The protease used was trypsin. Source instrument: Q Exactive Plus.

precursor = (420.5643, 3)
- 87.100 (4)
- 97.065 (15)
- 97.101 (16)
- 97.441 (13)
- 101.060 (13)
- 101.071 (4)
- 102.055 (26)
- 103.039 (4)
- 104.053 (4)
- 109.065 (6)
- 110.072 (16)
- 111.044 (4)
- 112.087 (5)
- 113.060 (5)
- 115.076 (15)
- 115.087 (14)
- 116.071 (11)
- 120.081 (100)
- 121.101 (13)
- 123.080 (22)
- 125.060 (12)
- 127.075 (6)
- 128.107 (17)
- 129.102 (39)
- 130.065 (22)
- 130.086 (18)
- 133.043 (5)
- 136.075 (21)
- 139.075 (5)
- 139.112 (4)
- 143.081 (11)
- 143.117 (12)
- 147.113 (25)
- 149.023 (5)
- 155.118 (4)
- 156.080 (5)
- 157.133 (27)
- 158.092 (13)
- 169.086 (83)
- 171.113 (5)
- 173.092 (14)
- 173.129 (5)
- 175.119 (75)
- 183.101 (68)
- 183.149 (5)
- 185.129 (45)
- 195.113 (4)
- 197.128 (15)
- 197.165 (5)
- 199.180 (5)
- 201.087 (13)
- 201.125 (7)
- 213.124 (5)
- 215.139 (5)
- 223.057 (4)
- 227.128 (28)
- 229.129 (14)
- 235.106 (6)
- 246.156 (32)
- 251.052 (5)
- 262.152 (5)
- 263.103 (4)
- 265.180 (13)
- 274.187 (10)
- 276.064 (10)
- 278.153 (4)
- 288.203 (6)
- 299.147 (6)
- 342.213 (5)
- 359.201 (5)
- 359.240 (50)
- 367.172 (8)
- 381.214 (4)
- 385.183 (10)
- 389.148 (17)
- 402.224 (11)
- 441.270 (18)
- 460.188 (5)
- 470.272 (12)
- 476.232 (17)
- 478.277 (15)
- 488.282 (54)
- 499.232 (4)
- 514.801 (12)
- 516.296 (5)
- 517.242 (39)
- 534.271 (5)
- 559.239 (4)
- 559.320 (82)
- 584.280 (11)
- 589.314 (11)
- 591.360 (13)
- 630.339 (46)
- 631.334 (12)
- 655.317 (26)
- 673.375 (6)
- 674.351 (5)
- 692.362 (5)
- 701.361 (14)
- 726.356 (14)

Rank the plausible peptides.
1) KIC[Carbamidomethyl]DIAAELAR [99%]

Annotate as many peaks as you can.
- imm E, 102.06
- imm R-NH3, 112.09
- imm C(cam), 133.04
- y1-NH3, 158.09
- y1, 175.12
- y2-NH3, 229.13
- y2, 246.16
- y3-NH3, 342.21
- y3, 359.24
- int(IC[Carbamidomethyl]D), 389.15
- int(C[Carbamidomethyl]DIA), 460.19
- y4-H2O, 470.27
- y4, 488.28
- b4-H2O, 499.23
- b4, 517.24
- y5, 559.32
- prec 2+, 630.34
- b6, 701.36

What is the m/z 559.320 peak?
The annotation at m/z 559.320 is y5, which stands for the last 5 residues (AELAR), charge 1+.

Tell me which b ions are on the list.
b4 and b6.